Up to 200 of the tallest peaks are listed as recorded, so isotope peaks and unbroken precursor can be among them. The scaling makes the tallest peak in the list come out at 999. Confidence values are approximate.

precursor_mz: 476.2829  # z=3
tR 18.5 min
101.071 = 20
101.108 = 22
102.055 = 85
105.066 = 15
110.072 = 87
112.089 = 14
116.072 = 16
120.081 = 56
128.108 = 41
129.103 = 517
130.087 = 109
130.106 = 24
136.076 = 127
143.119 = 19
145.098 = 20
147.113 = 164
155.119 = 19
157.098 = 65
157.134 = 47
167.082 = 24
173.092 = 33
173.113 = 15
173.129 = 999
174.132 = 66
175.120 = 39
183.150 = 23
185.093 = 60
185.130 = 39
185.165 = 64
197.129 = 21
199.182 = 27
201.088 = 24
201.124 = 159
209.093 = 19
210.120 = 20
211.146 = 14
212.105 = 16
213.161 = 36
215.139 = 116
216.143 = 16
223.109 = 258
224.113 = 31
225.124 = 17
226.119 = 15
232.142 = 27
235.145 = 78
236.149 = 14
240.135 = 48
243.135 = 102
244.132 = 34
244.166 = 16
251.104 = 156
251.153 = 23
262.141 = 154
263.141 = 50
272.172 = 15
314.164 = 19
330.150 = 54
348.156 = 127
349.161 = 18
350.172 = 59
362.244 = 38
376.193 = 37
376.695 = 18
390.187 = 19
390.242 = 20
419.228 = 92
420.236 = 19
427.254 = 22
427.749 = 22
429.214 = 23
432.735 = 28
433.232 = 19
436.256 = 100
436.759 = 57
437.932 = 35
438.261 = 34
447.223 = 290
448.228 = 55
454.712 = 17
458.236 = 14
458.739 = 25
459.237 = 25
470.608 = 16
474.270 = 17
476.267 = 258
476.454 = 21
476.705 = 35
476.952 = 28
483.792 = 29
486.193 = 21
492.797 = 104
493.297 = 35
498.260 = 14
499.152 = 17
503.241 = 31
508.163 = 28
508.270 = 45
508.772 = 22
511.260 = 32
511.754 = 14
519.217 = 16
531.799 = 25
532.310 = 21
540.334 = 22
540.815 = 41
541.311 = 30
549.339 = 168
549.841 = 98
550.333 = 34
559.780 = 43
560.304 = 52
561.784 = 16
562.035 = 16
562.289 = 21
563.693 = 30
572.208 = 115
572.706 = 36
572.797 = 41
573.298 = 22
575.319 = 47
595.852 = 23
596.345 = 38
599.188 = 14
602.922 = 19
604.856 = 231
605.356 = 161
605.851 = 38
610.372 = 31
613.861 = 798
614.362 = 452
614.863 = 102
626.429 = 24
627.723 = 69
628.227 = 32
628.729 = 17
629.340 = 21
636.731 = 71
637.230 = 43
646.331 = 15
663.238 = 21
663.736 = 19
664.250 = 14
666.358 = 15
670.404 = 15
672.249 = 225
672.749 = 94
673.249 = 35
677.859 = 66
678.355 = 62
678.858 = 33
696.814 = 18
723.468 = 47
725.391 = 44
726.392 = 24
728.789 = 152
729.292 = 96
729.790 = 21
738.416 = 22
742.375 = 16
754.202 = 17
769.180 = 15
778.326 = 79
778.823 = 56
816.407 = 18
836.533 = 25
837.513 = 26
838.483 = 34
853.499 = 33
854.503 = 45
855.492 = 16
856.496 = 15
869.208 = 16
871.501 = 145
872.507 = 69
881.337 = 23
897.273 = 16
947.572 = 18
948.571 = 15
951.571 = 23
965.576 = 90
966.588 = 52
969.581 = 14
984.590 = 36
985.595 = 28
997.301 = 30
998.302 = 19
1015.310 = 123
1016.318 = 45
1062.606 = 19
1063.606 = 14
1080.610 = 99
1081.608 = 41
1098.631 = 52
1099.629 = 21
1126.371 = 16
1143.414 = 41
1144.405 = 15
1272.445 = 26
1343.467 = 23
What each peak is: 101.108 [immonium K]; 102.055 [immonium E]; 112.089 [immonium R-NH3]; 129.103 [y1-H2O]; 130.087 [y1-NH3]; 130.106 [y1-H2O+i]; 147.113 [y1]; 173.129 [a2]; 174.132 [a2+i]; 201.124 [b2]; 244.132 [y2-H2O]; 262.141 [y2]; 427.254 [y7-H2O²⁺]; 436.256 [y7²⁺]; 436.759 [y7²⁺+i]; 470.608 [precursor-NH3³⁺]; 483.792 [y8-H2O²⁺]; 492.797 [y8²⁺]; 493.297 [y8²⁺+i]; 540.334 [y9-H2O²⁺]; 549.339 [y9²⁺]; 549.841 [y9²⁺+i]; 604.856 [y10-H2O²⁺]; 605.356 [y10-H2O²⁺+i]; 610.372 [internal-PREVK]; 613.861 [y10²⁺]; 614.362 [y10²⁺+i]; 614.863 [y10²⁺+2i]; 670.404 [y11²⁺]; 853.499 [y7-H2O]; 871.501 [y7]; 872.507 [y7+i]; 984.590 [y8]; 985.595 [y8+i]
Best match: SIELLPREVKDK [firm]
Formula: C63H111N17O20
Calculated monoisotopic mass: 1425.8191 Da
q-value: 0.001
Precursor neutral mass: 1425.827 Da

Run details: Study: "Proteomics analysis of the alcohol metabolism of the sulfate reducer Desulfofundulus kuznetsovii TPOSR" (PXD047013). Taxonomy: Desulfofundulus sp. TPOSR. The sample: strain: TPOSR (DSM 110707); genome: GCF_011393055.1; material: cells; treatment: lactate (20 mM) as electron donor; time: mid-exponential phase. Digestion was done with trypsin. Acquisition: HCD on Orbitrap Exploris 480.